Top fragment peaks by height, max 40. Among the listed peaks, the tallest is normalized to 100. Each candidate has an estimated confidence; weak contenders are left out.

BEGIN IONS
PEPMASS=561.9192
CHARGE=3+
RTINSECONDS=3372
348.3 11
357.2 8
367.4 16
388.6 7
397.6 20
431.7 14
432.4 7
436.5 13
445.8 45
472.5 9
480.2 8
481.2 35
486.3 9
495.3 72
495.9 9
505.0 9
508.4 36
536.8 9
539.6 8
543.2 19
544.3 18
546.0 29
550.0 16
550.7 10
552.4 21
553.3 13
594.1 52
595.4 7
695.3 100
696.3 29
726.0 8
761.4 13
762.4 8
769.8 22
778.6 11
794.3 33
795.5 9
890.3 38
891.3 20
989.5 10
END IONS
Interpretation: GAGAHGYFEVTNDMSK
Estimated probability: 0.90
Next best: nothing close
Modified residues: none
Precursor error: -0.1 ppm
Share of listed intensity explained: 64%
Bonds covered: 8 of 15
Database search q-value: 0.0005
Protein's organism: Thermaerobacillus caldiproteolyticus
Matched peaks: y(7)^2+ 397.6 | b(9)^2+ 445.8 | y(4) 480.2 | b(10)-18^2+ 486.3 | b(10)^2+ 495.3 | y(15)^3+ 543.2 | b(11)^2+ 546.0 | y(5) 594.1 | y(6) 695.3 | y(6) 13C 696.3 | b(14)^2+ 726.0 | b(8) 761.4 | b(8) 13C 762.4 | y(14)^2+ 778.6 | y(7) 794.3 | y(7) 13C 795.5 | b(9) 890.3 | b(9) 13C 891.3 | b(10) 989.5

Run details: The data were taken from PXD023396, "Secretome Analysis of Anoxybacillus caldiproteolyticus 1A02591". Organism: Thermaerobacillus caldiproteolyticus. Conditions of this sample: strain: 1A02591; material: culture supernatant (secretome); medium: casein medium (0.3% casein, 0.2% yeast extract, artificial seawater, pH 7.5); time: 12 h growth at 55°C; extract: TCA/acetone precipitated proteins, trypsin digest; genome: JAEILW000000000. Protein cleavage by trypsin. Note that the data were acquired on LTQ Orbitrap Elite with CID fragmentation. Fragments were measured at unit resolution, so match them within 0.5 m/z.